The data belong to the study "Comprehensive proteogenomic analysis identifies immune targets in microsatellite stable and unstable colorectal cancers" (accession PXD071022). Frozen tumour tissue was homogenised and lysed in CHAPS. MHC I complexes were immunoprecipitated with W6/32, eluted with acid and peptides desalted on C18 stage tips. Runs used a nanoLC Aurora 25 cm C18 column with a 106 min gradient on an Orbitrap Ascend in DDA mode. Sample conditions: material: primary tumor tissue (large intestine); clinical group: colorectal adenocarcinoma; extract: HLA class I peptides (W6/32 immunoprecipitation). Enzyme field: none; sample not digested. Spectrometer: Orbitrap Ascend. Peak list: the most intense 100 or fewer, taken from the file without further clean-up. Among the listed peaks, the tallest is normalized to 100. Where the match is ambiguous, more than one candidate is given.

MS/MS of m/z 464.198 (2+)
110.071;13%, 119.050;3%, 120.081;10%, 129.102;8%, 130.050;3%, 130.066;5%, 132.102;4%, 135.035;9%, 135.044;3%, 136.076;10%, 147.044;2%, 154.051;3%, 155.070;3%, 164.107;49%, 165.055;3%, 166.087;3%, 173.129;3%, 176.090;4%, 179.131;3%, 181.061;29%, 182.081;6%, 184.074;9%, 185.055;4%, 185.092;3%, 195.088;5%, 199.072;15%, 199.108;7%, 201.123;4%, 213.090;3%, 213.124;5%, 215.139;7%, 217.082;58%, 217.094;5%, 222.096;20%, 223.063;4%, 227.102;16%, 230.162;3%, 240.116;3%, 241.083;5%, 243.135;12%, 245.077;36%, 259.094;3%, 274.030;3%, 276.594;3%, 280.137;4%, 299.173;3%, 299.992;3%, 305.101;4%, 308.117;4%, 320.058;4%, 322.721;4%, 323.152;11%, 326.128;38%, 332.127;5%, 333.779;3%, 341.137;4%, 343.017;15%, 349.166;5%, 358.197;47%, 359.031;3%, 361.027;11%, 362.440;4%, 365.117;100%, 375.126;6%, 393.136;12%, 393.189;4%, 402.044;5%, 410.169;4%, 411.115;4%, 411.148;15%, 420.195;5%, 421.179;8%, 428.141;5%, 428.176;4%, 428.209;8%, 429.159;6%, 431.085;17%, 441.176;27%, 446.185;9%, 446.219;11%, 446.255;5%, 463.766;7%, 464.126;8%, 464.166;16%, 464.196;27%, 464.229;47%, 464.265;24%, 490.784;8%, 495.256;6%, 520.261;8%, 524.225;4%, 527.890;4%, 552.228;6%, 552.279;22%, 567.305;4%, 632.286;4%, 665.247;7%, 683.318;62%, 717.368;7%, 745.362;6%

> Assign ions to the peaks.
[(132.102, "y_1"), (358.197, "y_3"), (495.256, "y_4"), (552.279, "y_5"), (683.318, "y_6"), (245.077, "b_2"), (243.135, "y_2-H2O"), (276.594, "b_5-H2O 2+"), (217.082, "a_2"), (464.196, "precursor 2+"), (326.128, "MGH internal"), (110.071, "imm(H)")]

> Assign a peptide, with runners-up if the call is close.
1. DEMGHPEI	firm, 99%

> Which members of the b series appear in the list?
b2.